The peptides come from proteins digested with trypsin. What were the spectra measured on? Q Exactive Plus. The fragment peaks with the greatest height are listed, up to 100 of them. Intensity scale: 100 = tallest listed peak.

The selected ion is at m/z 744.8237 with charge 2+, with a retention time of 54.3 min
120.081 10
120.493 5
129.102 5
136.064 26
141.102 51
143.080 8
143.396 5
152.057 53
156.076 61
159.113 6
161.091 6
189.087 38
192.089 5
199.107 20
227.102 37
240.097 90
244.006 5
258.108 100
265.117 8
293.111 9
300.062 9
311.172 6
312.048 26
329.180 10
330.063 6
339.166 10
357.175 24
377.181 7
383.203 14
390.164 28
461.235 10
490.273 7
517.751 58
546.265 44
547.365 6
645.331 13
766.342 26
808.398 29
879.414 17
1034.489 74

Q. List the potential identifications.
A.
- TSS[+79.9663]VPEYVYNLH (prob. 0.85)
- TS[+79.9663]SVPEYVYNLH (prob. 0.10)

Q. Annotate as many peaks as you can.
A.
156.08,y1
383.20,y3
546.27,y4
645.33,y5
808.40,y6
1034.49,y8
517.75,y8++
189.09,b2
258.11,b3-H3PO4
357.18,b4-H3PO4
161.09,a2
199.11,int PE-CO
227.10,int PE
265.12,int EY-CO
293.11,int EY
377.18,int VYN
390.16,int PEY
766.34,int PEYVYN

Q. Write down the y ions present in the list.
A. y1, y3, y4, y5, y6 and y8.

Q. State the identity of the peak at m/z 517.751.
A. Ion y8++ is the peak at m/z 517.751: the last 8 residues (PEYVYNLH), charge 2+.

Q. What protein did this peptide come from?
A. Plakophilin-2 (PKP2, Q99959), residues 80 to 91.

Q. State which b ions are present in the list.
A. b2.